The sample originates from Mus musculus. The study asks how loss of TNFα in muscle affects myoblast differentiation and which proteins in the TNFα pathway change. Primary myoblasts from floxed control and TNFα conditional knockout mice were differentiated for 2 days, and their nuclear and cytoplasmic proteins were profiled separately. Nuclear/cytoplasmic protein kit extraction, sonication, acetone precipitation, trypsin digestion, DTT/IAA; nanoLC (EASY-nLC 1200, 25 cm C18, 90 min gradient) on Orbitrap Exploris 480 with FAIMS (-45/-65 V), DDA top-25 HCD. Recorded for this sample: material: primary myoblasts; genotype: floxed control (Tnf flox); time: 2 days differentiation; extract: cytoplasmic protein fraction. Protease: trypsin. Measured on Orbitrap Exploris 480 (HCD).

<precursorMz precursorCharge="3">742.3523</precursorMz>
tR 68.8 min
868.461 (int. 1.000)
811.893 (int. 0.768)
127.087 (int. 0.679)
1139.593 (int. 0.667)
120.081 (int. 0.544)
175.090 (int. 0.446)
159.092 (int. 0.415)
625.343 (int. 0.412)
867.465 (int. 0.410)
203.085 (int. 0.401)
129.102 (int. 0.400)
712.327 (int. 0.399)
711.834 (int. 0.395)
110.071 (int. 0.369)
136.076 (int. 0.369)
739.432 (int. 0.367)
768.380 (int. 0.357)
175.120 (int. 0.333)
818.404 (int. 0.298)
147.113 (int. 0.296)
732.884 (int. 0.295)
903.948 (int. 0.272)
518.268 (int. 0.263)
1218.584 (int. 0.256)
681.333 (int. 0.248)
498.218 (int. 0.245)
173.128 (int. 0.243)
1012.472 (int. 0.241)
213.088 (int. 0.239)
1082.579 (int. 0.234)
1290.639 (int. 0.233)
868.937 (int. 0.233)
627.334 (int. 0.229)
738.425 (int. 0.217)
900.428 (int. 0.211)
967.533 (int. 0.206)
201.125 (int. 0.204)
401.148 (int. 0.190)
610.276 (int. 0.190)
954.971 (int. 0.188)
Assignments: 147.113 [y1 +K]; 518.268 [y5]; 681.333 [y6 +Y]; 818.404 [y7 +H]; 1218.584 [y11]; 711.834 [y13²⁺ +GF]; 768.380 [y14²⁺ +L]; 811.893 [y15²⁺ +S]; 903.948 [y17²⁺ +AI]; 203.085 [b2 +AM]; 129.102 [y1-H2O]; 401.148 [b4-H2O]; 175.090 [a2]; 173.128 [int(IS-CO)]; 201.125 [int(IS)]; 110.071 [imm H]; 120.081 [imm F]; 136.076 [imm Y]; 159.092 [imm W]
Hits:
- AMDTAISLGFNSAQHYAGGWK (prob. 0.99)
PTMs: none | Elemental formula: C99H145N27O30S | Monoisotopic mass: 2224.0371 Da | Precursor error: -0.9 ppm | Matched intensity: 48% | Bonds covered: 10 of 20 | Protein match: Thiosulfate sulfurtransferase/rhodanese-like domain-containing protein 3 (Tstd3, Q9D0B5) | Protein's organism: Mus musculus